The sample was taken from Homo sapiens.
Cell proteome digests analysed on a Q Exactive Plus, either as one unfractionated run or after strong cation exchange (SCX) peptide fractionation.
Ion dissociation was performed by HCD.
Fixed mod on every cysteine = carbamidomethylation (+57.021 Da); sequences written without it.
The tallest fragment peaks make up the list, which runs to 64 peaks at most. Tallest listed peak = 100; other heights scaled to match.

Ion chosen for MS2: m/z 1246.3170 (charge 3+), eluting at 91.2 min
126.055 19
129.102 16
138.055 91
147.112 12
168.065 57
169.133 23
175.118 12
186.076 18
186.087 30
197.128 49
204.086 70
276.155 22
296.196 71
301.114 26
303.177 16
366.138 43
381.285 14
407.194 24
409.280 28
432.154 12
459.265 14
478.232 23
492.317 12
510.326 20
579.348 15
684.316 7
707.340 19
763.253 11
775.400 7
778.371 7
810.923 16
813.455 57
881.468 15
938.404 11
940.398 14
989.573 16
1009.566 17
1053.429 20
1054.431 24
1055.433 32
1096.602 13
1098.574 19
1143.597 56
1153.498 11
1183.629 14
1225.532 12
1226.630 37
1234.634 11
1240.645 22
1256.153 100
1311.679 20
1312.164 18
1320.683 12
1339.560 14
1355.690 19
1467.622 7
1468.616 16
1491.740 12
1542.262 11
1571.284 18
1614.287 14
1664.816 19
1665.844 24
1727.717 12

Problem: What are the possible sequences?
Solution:
1. PVVLTSGTGSQAQPQPAANQALAAGTHSSPVPGSIGVAGR (very high)

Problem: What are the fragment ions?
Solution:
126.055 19 ?
129.102 16 ?
138.055 91 ?
147.112 12 ?
168.065 57 ?
169.133 23 a2
175.118 12 y1
186.076 18 ?
186.087 30 internal AN
197.128 49 b2
204.086 70 ?
276.155 22 ?
296.196 71 b3
301.114 26 ?
303.177 16 y3
366.138 43 ?
381.285 14 a4
407.194 24 ?
409.280 28 b4
432.154 12 ?
459.265 14 y5
478.232 23 ?
492.317 12 b5-H2O
510.326 20 b5
579.348 15 b6-H2O
684.316 7 ?
707.340 19 ?
763.253 11 ?
775.400 7 y17 2+
778.371 7 ?
810.923 16 y18 2+
813.455 57 y9
881.468 15 b10-H2O
938.404 11 ?
940.398 14 ?
989.573 16 ?
1009.566 17 y11
1053.429 20 ?
1054.431 24 ?
1055.433 32 ?
1096.602 13 y12
1098.574 19 b12
1143.597 56 y25 2+
1153.498 11 ?
1183.629 14 y13
1225.532 12 ?
1226.630 37 b13
1234.634 11 ?
1240.645 22 precursor-NH3 3+
1256.153 100 y27 2+
1311.679 20 y28-NH3 2+
1312.164 18 b28-H2O 2+
1320.683 12 y14
1339.560 14 ?
1355.690 19 y29 2+
1467.622 7 ?
1468.616 16 ?
1491.740 12 y32 2+
1542.262 11 y33 2+
1571.284 18 ?
1614.287 14 y35 2+
1664.816 19 y36 2+
1665.844 24 ?
1727.717 12 ?

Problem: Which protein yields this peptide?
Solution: Pumilio homolog 1 (PUM1, Q14671), residues 35 to 74.

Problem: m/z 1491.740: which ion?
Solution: The annotation at m/z 1491.740 is y32 2+, which stands for the last 32 residues (GSQAQPQPAANQALAAGTHSSPVPGSIGVAGR), charge 2+.

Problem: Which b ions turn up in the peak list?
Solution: b2, b3, b4, b5, b12 and b13.